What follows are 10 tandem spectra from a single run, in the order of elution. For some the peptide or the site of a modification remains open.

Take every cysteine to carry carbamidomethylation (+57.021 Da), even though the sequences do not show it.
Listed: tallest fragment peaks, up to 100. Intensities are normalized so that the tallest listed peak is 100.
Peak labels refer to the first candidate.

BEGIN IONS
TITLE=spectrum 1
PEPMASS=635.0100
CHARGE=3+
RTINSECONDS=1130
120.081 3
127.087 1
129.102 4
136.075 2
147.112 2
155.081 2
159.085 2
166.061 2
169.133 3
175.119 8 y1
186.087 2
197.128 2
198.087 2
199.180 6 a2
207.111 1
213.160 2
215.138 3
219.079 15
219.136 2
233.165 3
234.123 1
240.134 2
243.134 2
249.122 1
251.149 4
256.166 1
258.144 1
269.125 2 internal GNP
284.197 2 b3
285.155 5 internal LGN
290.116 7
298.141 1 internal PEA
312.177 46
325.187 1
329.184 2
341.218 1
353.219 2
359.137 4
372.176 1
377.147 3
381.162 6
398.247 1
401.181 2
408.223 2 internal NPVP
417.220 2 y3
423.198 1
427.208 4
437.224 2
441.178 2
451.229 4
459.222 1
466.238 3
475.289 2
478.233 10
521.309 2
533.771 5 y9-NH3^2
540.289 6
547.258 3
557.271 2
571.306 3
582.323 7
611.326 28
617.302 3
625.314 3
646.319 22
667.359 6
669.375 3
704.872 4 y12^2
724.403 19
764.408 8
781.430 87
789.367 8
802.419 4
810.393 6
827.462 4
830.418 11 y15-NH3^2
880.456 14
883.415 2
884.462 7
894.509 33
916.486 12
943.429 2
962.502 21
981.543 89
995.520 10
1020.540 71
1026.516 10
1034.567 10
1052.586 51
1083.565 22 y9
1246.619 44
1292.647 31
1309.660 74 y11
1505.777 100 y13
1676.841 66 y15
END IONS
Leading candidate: LLGNPVPEAPVRNEQNR
Reliability: confident, 99%

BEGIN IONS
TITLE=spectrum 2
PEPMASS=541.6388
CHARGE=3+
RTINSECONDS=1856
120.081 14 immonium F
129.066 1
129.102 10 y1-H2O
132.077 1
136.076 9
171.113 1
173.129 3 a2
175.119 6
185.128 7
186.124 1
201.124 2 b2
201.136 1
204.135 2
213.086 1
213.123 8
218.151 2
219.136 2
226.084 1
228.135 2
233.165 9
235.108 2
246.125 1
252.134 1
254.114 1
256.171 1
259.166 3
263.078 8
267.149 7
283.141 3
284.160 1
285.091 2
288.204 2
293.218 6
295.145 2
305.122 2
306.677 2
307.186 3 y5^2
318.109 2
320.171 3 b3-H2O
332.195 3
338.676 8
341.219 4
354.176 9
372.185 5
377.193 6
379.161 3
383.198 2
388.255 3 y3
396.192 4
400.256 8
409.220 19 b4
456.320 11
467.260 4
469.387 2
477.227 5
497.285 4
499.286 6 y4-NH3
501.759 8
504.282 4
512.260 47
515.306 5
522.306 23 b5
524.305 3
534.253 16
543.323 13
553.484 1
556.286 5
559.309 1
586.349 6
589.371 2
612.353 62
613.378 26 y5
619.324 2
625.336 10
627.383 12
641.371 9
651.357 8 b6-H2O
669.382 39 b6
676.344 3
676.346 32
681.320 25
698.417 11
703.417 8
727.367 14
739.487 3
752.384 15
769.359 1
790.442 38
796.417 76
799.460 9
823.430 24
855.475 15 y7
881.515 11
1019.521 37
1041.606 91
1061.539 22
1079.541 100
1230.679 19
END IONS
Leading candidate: SLHALFVNQPQQIK
Reliability: fairly confident, 90%

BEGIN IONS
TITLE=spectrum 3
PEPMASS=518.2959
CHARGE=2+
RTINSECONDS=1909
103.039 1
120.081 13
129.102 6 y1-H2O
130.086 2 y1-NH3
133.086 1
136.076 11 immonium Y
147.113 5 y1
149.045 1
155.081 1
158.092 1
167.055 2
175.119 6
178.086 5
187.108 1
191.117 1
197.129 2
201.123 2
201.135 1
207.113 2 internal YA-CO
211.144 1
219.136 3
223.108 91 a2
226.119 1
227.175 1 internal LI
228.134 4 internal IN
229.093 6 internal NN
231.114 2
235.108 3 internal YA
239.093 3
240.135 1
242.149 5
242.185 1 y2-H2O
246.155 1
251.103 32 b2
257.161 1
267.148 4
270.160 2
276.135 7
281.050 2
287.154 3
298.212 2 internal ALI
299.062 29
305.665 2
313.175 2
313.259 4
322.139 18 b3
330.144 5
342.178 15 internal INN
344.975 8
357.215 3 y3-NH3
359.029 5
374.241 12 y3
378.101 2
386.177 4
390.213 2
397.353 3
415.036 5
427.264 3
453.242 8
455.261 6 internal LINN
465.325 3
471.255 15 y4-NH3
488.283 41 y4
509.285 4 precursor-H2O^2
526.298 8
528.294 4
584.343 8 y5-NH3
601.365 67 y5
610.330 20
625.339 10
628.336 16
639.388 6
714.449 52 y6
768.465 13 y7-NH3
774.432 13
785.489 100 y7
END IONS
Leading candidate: SYALINNLK
Reliability: confident, 99%

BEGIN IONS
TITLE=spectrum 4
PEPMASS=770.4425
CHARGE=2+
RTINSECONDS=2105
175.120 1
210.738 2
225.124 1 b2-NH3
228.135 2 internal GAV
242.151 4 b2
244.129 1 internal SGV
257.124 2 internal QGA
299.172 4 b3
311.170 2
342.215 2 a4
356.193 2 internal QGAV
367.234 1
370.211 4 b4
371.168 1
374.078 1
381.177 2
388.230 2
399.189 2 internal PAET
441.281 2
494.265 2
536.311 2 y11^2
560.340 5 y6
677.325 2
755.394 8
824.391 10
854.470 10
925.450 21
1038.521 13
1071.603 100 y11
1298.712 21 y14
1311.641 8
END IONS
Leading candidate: LQGAVPAETISGVVAK
Reliability: fairly confident, 90%

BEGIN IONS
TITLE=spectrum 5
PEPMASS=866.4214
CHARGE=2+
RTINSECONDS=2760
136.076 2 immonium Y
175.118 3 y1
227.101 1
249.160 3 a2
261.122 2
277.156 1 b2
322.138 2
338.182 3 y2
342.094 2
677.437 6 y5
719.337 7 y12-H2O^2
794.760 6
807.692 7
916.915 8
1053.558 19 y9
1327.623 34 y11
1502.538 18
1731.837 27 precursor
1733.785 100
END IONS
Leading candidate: YLQNCSSSDLLLYR
Reliability: fairly confident, 90%

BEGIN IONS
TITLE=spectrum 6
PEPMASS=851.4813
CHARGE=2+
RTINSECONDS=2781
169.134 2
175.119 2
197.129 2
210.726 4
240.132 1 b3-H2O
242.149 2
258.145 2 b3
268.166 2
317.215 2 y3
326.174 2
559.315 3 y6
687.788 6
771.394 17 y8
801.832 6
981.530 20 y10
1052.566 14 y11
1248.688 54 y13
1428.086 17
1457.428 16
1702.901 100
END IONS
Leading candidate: SLGPVPVAPIPDGGQAVK
Reliability: fairly confident, 90%

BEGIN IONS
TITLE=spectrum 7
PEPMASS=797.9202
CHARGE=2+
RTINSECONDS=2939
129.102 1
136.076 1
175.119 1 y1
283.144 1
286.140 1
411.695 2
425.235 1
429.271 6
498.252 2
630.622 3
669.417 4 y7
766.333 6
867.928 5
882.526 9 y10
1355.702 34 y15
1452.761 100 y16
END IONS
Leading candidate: AAPPGFGDGGVGPLAGVR
Reliability: fairly confident, 90%

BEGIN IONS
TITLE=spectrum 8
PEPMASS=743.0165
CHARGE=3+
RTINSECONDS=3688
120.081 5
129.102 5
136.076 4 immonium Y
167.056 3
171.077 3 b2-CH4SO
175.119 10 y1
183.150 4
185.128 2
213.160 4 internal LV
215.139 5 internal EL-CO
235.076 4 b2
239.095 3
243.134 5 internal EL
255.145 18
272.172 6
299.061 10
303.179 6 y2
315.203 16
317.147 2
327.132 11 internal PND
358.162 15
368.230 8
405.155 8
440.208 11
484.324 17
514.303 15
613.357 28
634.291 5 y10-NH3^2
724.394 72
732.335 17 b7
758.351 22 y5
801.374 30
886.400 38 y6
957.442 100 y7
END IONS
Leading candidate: M[Oxidation]SPGTELPNDLVAQYYEQR
Reliability: fairly confident, 90%

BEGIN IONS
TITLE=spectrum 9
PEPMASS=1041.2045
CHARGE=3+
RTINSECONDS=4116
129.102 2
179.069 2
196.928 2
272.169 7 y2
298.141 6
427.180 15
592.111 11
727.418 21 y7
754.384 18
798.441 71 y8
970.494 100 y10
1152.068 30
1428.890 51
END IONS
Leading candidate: ATEALKPGAATQLDAATLEEVAGDAPSASLPR
Reliability: tentative, 60%

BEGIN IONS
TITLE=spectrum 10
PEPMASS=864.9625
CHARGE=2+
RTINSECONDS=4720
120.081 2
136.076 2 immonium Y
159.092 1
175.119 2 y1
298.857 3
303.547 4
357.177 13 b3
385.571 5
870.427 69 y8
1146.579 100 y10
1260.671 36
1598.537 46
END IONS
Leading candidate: LDQLIYIPLPDEGSR
Reliability: fairly confident, 90%

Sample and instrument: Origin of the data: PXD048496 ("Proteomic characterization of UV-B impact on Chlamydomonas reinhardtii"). The sample under study is from Chlamydomonas reinhardtii. Conditions of this sample: material: cells, membrane-enriched pellet; treatment: control (UV-B blocked); time: 16 h; medium: High Salt Medium. Digestion: trypsin. MS instrument: Q Exactive HF.